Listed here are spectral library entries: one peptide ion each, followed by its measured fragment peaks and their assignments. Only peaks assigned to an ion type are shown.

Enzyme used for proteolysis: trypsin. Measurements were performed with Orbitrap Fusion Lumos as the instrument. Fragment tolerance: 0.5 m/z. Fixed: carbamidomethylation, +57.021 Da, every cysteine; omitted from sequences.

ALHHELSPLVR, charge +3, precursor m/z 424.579
157.07[0.15] "a2+ or y1-H2O+"
175.09[0.19] "y1+"
242.76[0.33] "y4++"
274.22[0.12] "y2+"
294.56[0.11] "b5++"
322.22[0.12] "b3+"
351.37[0.18] "b6++"
385.96[0.14] "b7-H2O++"
387.28[0.31] "y3+"
394.67[0.11] "b7++"
407.27[0.07] "y7++"
431.30[0.09] "a4+"
459.27[0.15] "b4+"
476.06[0.19] "y8++"
484.35[1.00] "y4+"
544.67[0.25] "y9++"
571.38[0.51] "y5+"
588.31[0.47] "b5+"
684.49[0.18] "y6+"
701.47[0.09] "b6+"
770.39[0.12] "b7-H2O+"
788.37[0.07] "b7+"
813.48[0.22] "y7+"
950.57[0.11] "y8+"
Match confidence: 0.99

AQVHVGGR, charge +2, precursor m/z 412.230
175.16[0.02] "y1+"
183.12[0.09] "b2-NH3+"
200.12[0.40] "b2+"
263.20[0.49] "y5++"
272.26[0.02] "y3-NH3+"
289.15[0.27] "y3+"
299.27[0.05] "b3+"
312.85[0.23] "y6++"
371.26[0.03] "y4-NH3+"
376.88[0.07] "y7++"
388.26[0.53] "y4+"
408.29[0.05] "a4+"
436.31[0.12] "b4+"
525.31[1.00] "y5+"
535.34[0.07] "b5+"
607.37[0.04] "y6-NH3+"
624.40[0.94] "y6+"
735.47[0.03] "y7-NH3+"
752.48[0.02] "y7+"
Match confidence: 0.99